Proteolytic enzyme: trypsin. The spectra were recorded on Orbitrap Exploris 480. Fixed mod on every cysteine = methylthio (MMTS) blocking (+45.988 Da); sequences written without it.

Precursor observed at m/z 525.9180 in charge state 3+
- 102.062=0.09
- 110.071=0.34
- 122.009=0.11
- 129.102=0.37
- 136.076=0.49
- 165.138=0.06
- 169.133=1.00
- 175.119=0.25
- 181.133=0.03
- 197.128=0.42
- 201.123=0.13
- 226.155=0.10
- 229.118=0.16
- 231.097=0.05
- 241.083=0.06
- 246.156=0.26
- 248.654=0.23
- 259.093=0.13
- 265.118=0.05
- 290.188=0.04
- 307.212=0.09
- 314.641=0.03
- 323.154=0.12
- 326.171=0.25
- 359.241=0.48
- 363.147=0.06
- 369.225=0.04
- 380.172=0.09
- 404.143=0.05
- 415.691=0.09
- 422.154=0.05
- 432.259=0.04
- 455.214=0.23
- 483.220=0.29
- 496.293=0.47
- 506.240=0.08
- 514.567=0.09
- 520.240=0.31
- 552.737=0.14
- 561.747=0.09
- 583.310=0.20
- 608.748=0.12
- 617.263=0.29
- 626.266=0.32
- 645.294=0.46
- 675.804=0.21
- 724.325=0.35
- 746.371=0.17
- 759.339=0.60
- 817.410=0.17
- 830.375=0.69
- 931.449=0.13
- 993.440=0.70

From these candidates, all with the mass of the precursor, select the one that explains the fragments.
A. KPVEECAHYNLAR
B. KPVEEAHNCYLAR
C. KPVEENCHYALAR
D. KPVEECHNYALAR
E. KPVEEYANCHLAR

KPVEEYANCHLAR, labeled E.

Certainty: almost certain
Peaks accounted for: 110.071 (Imm-H); 136.076 (Imm-Y); 169.133 (int. PV-28); 175.119 (y1); 197.128 (int. PV); 201.123 (int. VE-28); 226.155 (b2); 229.118 (int. VE); 231.097 (int. EE-28); 241.083 (int. EE-18); 246.156 (y2); 248.654 (y4(2+)); 259.093 (int. EE); 307.212 (b3-18); 314.641 (y5-17(2+)); 323.154 (y5(2+)); 326.171 (int. PVE); 359.241 (y3); 380.172 (y6(2+)); 404.143 (int. EEY-18); 415.691 (y7(2+)); 422.154 (int. EEY); 455.214 (int. PVEE); 483.220 (y12(3+)); 496.293 (y4); 520.240 (prec-17(3+)); 552.737 (y9-18(2+)); 561.747 (y9(2+)); 583.310 (b5); 617.263 (y10-18(2+)); 626.266 (y10(2+)); 645.294 (y5); 675.804 (y11(2+)); 724.325 (y12(2+)); 746.371 (b6); 759.339 (y6); 817.410 (b7); 830.375 (y7); 931.449 (b8); 993.440 (y8)